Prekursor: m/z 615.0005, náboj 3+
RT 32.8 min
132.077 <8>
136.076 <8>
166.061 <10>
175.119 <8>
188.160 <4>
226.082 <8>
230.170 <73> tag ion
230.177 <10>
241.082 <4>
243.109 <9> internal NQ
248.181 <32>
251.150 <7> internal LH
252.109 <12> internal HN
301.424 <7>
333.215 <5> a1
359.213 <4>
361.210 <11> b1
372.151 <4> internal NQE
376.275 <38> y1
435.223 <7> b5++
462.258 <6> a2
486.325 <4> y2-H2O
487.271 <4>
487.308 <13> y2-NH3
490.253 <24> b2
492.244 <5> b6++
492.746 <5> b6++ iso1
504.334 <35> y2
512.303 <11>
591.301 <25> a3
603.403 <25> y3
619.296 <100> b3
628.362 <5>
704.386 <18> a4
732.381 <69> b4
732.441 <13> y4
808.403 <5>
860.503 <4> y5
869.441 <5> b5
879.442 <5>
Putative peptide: [+229.1629]-MEELHNQEVQK[+229.1629]
Certainty: firm, 99%
Could also be: none in contention
Monoisotopic mass: 1841.9711 Da
Error: +4.6 ppm
Share of listed intensity explained: 80%
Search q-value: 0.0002
Protein's organism: Mus musculus
Residues whose order the peaks leave open: none

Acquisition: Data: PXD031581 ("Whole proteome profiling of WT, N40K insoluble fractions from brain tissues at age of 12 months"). Species of origin: Mus musculus. Sample conditions: run type: fraction series; material: hippocampus; time: 12 months of age; extract: RIPA-insoluble fraction (8 M urea, 2% SDS); tmt mix: wild type and N40K transgenic; fraction: 33. Protease for the digest: trypsin. Fragmentation: HCD; instrument: Q Exactive HF.